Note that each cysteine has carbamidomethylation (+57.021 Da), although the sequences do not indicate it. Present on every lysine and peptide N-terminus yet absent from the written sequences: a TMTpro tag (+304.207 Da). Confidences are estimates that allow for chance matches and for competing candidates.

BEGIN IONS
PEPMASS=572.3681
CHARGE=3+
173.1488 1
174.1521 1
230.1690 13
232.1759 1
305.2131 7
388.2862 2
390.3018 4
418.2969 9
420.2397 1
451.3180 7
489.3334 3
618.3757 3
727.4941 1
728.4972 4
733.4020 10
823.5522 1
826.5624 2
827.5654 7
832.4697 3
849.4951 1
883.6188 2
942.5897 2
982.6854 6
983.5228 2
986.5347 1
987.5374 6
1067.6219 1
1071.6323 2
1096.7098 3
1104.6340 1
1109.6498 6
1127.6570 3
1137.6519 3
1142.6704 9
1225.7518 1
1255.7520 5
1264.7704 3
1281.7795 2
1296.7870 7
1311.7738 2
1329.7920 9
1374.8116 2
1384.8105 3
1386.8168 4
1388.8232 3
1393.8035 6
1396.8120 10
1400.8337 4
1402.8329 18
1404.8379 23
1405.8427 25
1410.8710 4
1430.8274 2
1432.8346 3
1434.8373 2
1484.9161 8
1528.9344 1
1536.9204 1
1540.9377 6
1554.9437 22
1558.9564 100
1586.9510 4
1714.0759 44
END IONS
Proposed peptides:
  IAEDVKK (strong)
PTMs: only the fixed ones | Elemental formula: C59[13C]21H138N12[15N]6O21 | Bond coverage: 6 of 6 | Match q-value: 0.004 | Precursor neutral mass: 1714.082 Da
Explained peaks:
tag ion	305.2131
a1	390.3018
b1	418.2969
y1	451.3180
b2	489.3334
b3	618.3757
b4	733.4020
b5	832.4697
y2	883.6188
y3	982.6854
b6	1264.7704

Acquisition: Cleavage enzyme: trypsin. Data acquired on Orbitrap Exploris 480. These are deconvoluted peaks, so an ion of higher charge, the precursor included, can appear at its 1+ m/z.